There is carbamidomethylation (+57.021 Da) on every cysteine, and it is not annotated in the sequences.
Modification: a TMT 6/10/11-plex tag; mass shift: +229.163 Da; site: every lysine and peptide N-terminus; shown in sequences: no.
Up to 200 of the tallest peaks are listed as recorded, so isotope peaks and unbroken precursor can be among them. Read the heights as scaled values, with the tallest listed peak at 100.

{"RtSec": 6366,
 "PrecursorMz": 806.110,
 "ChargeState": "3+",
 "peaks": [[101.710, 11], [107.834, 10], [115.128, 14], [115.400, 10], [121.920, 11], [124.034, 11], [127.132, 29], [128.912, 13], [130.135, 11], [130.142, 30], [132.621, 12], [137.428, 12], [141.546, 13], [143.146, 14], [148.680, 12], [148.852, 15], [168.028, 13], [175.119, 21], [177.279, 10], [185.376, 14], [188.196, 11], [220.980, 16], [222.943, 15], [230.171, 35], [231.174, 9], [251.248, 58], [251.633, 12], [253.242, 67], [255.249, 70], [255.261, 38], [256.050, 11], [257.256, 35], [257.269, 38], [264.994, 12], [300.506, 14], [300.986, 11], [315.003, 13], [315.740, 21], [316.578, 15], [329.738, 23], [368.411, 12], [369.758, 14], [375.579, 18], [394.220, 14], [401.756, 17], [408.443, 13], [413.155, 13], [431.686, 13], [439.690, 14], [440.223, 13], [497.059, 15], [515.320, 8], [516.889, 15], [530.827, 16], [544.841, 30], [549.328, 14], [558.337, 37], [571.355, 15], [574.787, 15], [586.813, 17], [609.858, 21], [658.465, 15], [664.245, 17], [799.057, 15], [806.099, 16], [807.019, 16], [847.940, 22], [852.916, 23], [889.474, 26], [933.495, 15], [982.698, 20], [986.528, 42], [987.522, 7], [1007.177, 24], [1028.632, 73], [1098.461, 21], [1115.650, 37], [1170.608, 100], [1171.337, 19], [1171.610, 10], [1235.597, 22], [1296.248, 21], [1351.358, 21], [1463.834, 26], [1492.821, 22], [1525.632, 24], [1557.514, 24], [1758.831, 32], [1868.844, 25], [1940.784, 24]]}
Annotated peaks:
175.119	y1 +R
571.355	y5
889.474	y9
986.528	y10 +P
1170.608	y12 +PS
1758.831	y17
658.465	b2 +AK
329.738	b2 2+
1028.632	b5 +PWS
1115.650	b6 +S
558.337	b6 2+
549.328	b6-H2O 2+
230.171	tag ion
127.132	tag reporter
130.135	tag reporter
130.142	tag reporter
231.174	tag ion M+1
1171.610	y12 M+1
Possible peptides:
- AKPWSSMPSPGSSSSPLVR [likely]
Observed mass: 2415.308 Da

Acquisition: Sample organism: Cyprinodon variegatus. Experimental condition: run type: fraction series; material: liver; sex: male; TMT mix: 5 ethinyl estradiol 100 ng/L pools and 5 solvent control (DMSO) pools; time: 7 days exposure. Digestion enzyme: trypsin. The mass spectrometer used for acquisition was LTQ Orbitrap Elite.